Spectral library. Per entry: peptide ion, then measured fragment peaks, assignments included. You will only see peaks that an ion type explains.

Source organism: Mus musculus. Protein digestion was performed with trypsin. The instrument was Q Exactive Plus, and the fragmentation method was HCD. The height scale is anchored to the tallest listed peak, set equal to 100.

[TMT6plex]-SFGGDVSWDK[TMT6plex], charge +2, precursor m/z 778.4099
<pre>
[120.0807 12] <imm F>;
[159.0909 5] <imm W>;
[230.1695 100] <intact tag>;
[289.2065 6] <a1>;
[317.2011 15] <b1>;
[376.2745 51] <y1>;
[377.1446 2] <int. FGGD>;
[436.2751 3] <a2>;
[464.2701 4] <b2>;
[491.3005 5] <y2>;
[521.2904 3] <b3>;
[578.3137 2] <b4>;
[677.3851 4] <y3>;
[693.3379 23] <b5>;
[764.4144 7] <y4>;
[769.4021 2] <prec-H2O^2+>;
[769.9047 3] <prec-H2O^2+ M+1>;
[792.4074 5] <b6>;
[863.4793 6] <y5>;
[879.4369 4] <b7>;
[1092.5486 3] <y8>;
[1180.5431 8] <b9>;
[1239.6169 3] <y9>
</pre>
Match confidence: 0.99